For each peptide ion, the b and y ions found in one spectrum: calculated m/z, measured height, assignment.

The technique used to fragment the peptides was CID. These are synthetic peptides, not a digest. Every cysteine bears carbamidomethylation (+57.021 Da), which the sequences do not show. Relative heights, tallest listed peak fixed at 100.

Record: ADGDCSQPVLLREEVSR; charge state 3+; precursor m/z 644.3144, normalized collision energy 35
187.071 → 3 = b2,
244.093 → 3 = b3,
262.151 → 3 = y2,
310.156 → 3 = y5²⁺,
359.120 → 8 = b4,
361.219 → 4 = y3,
388.206 → 10 = y6²⁺,
444.749 → 15 = y7²⁺,
490.262 → 1 = y4,
501.291 → 33 = y8²⁺,
519.150 → 12 = b5,
550.825 → 3 = y9²⁺,
599.351 → 74 = y10²⁺,
606.182 → 12 = b6,
619.305 → 10 = y5,
663.380 → 32 = y11²⁺,
706.896 → 93 = y12²⁺,
721.341 → 1 = b13²⁺,
734.241 → 11 = b7,
775.406 → 1 = y6,
785.862 → 5 = b14²⁺,
786.912 → 100 = y13²⁺,
835.396 → 7 = b15²⁺,
844.425 → 16 = y14²⁺,
872.936 → 93 = y15²⁺,
878.912 → 2 = b16²⁺,
930.449 → 9 = y16²⁺,
1001.574 → 1 = y8,
1043.446 → 2 = b10,
1100.642 → 1 = y9,
1156.530 → 1 = b11

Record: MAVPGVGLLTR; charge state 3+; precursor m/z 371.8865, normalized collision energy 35
175.119 → 6 = y1,
195.129 → 3 = y3²⁺,
203.085 → 3 = b2,
251.671 → 7 = y4²⁺,
276.167 → 18 = y2,
280.182 → 27 = y5²⁺,
302.153 → 4 = b3,
329.716 → 2 = y6²⁺,
358.227 → 1 = y7²⁺,
389.251 → 100 = y3,
399.206 → 1 = b4,
406.753 → 4 = y8²⁺,
456.228 → 39 = b5,
456.287 → 39 = y9²⁺,
491.806 → 2 = y10²⁺,
502.335 → 8 = y4,
555.296 → 64 = b6,
559.356 → 20 = y5,
612.317 → 62 = b7,
725.401 → 8 = b8,
812.499 → 1 = y8

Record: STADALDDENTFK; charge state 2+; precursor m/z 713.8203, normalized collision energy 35
260.124 → 1 = b3,
294.181 → 8 = y2,
375.151 → 7 = b4,
377.174 → 1 = y6²⁺,
395.229 → 9 = y3,
446.188 → 9 = b5,
491.230 → 2 = y8²⁺,
509.272 → 14 = y4,
526.748 → 1 = y9²⁺,
559.272 → 23 = b6,
584.262 → 1 = y10²⁺,
619.780 → 29 = y11²⁺,
638.314 → 15 = y5,
670.304 → 4 = y12²⁺,
674.299 → 15 = b7,
753.341 → 26 = y6,
789.326 → 15 = b8,
868.368 → 100 = y7,
918.369 → 5 = b9,
981.452 → 61 = y8,
1032.412 → 5 = b10,
1052.490 → 29 = y9,
1133.459 → 10 = b11,
1167.516 → 17 = y10,
1238.554 → 11 = y11,
1280.528 → 7 = b12